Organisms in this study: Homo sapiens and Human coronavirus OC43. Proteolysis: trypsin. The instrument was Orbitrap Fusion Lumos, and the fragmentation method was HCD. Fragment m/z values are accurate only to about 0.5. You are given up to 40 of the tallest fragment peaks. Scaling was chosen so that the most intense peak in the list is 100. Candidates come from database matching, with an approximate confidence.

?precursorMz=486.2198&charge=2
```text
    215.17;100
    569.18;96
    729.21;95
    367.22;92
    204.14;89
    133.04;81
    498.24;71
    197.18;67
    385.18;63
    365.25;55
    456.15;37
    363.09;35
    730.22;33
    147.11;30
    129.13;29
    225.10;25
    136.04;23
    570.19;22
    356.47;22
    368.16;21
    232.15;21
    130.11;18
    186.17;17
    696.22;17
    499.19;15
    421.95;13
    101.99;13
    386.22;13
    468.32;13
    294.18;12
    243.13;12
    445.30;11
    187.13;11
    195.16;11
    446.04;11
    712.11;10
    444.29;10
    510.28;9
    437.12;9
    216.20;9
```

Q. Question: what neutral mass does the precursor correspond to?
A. It is 970.425 Da, since (m/z − 1.00728) × 2 gives that value.

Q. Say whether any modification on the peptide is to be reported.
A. Yes. To report: carbamidomethylation on C3.

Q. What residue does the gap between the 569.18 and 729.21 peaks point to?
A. The gap equals 160.03 and corresponds to cysteine (C) with carbamidomethylation, which has a residue mass of 160.03.

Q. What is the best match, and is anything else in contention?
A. ELC[+57.0215]AMYGK
Probability: 99%

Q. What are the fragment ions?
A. 147.11 (y1), 204.14 (y2), 367.22 (y3), 498.24 (y4), 569.18 (y5), 729.21 (y6), 365.25 (y6^2+), 421.95 (y7^2+), 243.13 (b2), 129.13 (y1-H2O), 186.17 (y2-H2O), 225.10 (b2-H2O), 385.18 (b3-H2O), 456.15 (b4-H2O), 101.99 (a1), 215.17 (a2), 136.04 (immonium Y), 368.16 (y3 isotope), 386.22 (b3-H2O isotope), 499.19 (y4 isotope), 570.19 (y5 isotope), 730.22 (y6 isotope)

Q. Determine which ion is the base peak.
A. The annotation at m/z 215.17 is a2, which stands for the first 2 residues (EL), charge 1+, minus CO.

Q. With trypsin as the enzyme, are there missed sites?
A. Missed cleavages: none.

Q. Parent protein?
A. Isoform 3 of Kinesin-like protein KIF1B (KIF1B, O60333-3, Homo sapiens), residues 769 to 776.